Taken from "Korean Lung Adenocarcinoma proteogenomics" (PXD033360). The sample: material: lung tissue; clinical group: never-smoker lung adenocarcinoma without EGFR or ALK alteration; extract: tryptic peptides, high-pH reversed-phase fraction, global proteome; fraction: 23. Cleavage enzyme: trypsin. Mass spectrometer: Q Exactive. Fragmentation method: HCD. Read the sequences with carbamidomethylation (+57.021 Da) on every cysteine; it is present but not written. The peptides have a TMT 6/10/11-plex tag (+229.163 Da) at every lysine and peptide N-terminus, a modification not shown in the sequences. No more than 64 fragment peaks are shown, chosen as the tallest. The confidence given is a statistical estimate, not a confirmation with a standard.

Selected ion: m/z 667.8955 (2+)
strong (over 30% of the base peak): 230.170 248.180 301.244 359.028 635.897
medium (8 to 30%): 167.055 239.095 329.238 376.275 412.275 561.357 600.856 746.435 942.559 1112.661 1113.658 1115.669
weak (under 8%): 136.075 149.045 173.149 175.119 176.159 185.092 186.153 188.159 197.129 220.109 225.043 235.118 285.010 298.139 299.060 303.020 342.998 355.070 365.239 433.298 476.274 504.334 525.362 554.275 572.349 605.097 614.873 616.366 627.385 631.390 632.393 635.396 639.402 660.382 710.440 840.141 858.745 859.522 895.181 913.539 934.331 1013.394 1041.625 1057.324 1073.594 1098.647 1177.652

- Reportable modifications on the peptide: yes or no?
  Yes, the peptide is modified: oxidation on M2.

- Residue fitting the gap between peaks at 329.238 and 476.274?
  The step is 147.036; methionine (M) with oxidation has residue mass 147.035 and matches it.

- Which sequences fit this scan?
  - VM(ox)LNAGQK, probability 99%

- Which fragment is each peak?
  cleaved tag at 230.170, a1 at 301.244, b1 at 329.238, y1 at 376.275, b2-64 at 412.275, b2 at 476.274, y2 at 504.334, b3-64 at 525.362, y3 at 561.357, y4 at 632.393, precursor-64^2 at 635.897, b4-64 at 639.402, b5-64 at 710.440, y5 at 746.435, y6 at 859.522, y7-64 at 942.559

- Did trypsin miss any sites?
  No site was missed.